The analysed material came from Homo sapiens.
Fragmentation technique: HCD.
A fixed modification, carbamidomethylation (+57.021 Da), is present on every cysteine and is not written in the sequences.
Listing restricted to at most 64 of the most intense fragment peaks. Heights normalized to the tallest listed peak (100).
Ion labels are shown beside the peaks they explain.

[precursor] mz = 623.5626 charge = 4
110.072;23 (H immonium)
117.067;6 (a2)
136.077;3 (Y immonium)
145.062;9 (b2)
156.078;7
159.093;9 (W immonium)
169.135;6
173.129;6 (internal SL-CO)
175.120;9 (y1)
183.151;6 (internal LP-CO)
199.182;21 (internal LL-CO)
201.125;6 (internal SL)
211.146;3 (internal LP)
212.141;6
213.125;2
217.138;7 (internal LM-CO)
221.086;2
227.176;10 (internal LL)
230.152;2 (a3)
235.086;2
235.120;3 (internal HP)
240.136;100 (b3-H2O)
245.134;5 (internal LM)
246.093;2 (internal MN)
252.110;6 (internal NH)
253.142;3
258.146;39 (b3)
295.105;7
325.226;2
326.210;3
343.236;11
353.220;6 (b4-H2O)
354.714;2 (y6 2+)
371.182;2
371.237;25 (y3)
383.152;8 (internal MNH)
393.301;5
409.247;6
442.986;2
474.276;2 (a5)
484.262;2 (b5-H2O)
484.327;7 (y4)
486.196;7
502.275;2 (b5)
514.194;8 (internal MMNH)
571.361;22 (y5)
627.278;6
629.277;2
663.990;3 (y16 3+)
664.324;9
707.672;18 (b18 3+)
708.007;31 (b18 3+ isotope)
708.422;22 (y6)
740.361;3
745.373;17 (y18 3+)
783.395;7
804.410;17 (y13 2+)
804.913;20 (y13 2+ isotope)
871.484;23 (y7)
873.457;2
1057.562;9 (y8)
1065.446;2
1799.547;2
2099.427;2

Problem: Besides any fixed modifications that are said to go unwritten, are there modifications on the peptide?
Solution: None to report.

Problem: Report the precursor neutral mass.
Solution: 2490.221 Da, obtained as 4 × (m/z − 1.00728).

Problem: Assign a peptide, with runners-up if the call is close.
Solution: {"GSLLMMNHPTNTHWYHSLPVR": 0.99}

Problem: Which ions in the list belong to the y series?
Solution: y1, y3, y4, y5, y6, y7, y8, y13, y16 and y18.

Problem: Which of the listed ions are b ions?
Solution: b2, b3, b5 and b18.

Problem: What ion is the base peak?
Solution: m/z 240.136 is due to b3-H2O, that is, the first 3 residues (GSL), charge 1+ after loss of water.

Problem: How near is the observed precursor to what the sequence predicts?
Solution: Calculation gives m/z 623.5585, hence an error of +6.6 ppm.